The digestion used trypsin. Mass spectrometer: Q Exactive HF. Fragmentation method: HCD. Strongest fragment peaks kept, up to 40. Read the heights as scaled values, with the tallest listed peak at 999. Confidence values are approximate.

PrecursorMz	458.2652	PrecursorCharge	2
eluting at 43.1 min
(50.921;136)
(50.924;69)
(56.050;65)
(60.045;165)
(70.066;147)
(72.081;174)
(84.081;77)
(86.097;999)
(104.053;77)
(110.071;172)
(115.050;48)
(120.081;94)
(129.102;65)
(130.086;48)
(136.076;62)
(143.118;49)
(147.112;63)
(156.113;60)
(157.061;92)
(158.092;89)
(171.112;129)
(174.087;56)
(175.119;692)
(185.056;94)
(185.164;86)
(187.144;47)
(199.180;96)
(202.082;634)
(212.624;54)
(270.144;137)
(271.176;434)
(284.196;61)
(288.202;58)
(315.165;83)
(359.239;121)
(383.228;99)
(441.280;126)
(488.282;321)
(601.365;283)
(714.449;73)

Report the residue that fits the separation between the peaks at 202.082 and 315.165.
Taking the difference yields 113.083, in agreement with leucine or isoleucine (L/I), residue mass 113.084.

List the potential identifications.
SNIIEAIR
Conf.: very strong, 99%

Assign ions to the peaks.
60.045 a1
86.097 imm(L/I)
158.092 y1-NH3
174.087 a2
175.119 y1
185.056 b2-NH3
202.082 b2
271.176 y2-NH3
288.202 y2
315.165 b3
359.239 y3
488.282 y4
601.365 y5
714.449 y6